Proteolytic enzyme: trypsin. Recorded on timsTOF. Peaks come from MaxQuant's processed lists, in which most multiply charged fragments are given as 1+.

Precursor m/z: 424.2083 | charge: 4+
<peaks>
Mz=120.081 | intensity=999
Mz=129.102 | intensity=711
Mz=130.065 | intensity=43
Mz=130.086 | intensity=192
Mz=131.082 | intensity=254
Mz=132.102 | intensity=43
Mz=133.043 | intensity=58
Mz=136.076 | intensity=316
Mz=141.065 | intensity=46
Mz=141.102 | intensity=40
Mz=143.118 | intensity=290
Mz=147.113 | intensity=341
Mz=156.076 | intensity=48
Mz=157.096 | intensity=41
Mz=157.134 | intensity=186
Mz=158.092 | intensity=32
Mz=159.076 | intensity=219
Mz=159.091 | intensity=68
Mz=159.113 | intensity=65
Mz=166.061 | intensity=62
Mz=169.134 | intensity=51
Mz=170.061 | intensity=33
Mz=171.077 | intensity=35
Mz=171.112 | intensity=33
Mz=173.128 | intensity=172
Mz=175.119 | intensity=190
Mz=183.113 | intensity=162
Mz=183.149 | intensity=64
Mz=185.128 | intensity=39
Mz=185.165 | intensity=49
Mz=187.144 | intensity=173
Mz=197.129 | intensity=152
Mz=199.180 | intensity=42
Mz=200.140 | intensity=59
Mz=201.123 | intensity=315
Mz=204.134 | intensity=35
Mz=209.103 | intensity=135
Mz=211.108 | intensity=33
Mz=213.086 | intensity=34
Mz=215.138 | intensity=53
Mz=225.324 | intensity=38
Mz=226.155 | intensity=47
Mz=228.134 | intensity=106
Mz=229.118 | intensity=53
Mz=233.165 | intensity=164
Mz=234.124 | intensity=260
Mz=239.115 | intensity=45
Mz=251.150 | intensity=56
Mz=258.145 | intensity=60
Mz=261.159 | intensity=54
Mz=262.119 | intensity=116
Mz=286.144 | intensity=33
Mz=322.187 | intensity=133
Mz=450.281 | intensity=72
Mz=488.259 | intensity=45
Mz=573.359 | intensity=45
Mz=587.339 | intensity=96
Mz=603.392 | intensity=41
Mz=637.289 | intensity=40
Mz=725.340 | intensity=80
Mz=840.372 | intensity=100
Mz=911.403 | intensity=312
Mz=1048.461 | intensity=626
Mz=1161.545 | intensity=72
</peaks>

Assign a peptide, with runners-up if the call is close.
GTINFLHADC[+57.0215]DKFR
Conf.: 99%

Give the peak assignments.
F immonium at 120.081, a2 at 131.082, C(cam) immonium at 133.043, b2-H2O at 141.065, y1-NH3 at 158.092, b2 at 159.076, y1 at 175.119, y2 at 322.187, y3 at 450.281, y5 at 725.340, y6 at 840.372, y7 at 911.403, y8 at 1048.461, y9 at 1161.545

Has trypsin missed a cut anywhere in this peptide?
1; cleavage was missed after K12.